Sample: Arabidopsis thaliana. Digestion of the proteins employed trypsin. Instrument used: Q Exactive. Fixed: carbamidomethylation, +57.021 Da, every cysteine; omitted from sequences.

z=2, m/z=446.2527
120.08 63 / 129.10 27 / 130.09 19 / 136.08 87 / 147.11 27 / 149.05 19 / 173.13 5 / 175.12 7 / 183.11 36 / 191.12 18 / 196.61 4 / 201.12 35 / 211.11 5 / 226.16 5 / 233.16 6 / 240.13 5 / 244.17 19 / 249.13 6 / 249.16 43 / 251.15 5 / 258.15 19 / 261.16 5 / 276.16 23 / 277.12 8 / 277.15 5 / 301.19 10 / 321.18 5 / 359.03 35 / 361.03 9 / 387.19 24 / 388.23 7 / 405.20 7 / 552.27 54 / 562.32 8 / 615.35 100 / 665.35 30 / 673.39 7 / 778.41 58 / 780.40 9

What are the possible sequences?
#1 IYGLGSGPK (confident, 99%)

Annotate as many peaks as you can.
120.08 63 unassigned / 129.10 27 y(1)-H2O / 130.09 19 y(1)-NH3 / 136.08 87 imm(Y) / 147.11 27 y(1) / 149.05 19 unassigned / 173.13 5 unassigned / 175.12 7 unassigned / 183.11 36 unassigned / 191.12 18 unassigned / 196.61 4 unassigned / 201.12 35 unassigned / 211.11 5 unassigned / 226.16 5 y(2)-H2O / 233.16 6 unassigned / 240.13 5 internal-LGS-H2O / 244.17 19 y(2) / 249.13 6 unassigned / 249.16 43 a(2) / 251.15 5 unassigned / 258.15 19 internal-LGS / 261.16 5 unassigned / 276.16 23 unassigned / 277.12 8 unassigned / 277.15 5 b(2) / 301.19 10 y(3) / 321.18 5 unassigned / 359.03 35 unassigned / 361.03 9 unassigned / 387.19 24 unassigned / 388.23 7 y(4) / 405.20 7 unassigned / 552.27 54 unassigned / 562.32 8 unassigned / 615.35 100 y(7) / 665.35 30 unassigned / 673.39 7 unassigned / 778.41 58 y(8) / 780.40 9 unassigned

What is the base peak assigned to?
mz=615.35; ion=y(7); description=the last 7 residues (GLGSGPK), charge 1+

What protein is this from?
Ribosomal RNA small subunit methyltransferase G (At2g45990, A0A178W200), residues 183 to 191.

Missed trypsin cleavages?
There are none.

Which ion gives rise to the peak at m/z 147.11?
The m/z 147.11 peak is y(1), meaning the last residue (K), charge 1+.